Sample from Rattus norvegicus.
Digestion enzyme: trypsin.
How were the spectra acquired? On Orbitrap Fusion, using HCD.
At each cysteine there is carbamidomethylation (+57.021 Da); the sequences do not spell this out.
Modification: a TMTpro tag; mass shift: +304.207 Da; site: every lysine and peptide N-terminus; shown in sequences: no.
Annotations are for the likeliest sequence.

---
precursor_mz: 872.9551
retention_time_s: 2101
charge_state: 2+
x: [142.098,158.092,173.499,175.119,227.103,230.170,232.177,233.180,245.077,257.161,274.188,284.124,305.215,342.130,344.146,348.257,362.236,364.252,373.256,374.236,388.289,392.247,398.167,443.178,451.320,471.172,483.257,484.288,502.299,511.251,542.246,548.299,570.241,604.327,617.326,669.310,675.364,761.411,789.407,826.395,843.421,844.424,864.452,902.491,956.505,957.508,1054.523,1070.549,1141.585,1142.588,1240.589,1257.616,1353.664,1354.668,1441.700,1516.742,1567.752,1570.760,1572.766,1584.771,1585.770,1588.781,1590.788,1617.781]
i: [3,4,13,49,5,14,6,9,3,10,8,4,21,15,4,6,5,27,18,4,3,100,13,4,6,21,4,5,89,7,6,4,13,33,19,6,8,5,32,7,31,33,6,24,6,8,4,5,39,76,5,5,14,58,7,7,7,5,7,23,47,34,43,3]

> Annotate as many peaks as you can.
y1-NH3	158.092
y1	175.119
internal PE	227.103
internal ED	245.077
y2-NH3	257.161
y2	274.188
internal PDA	284.124
intact tag	305.215
internal PED	342.130
internal DEV	344.146
a1	364.252
y3	373.256
b1	392.247
internal PDAN	398.167
internal PEDE	471.172
y4-H2O	484.288
y4	502.299
internal PDANI	511.251
internal PEDEV	570.241
b3	604.327
y5	617.326
internal PEDEVV	669.310
b4	675.364
a5	761.411
b5	789.407
y7-NH3	826.395
y7	843.421
y7 isotope	844.424
b6	902.491
y8	956.505
y9	1070.549
y10	1141.585
y12	1353.664

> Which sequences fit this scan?
#1 SPDANIPEDEVVR (99%)

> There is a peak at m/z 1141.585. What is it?
mz=1141.585; ion=y10; description=the last 10 residues (ANIPEDEVVR), charge 1+

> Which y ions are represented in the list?
y1, y2, y3, y4, y5, y7, y8, y9, y10 and y12.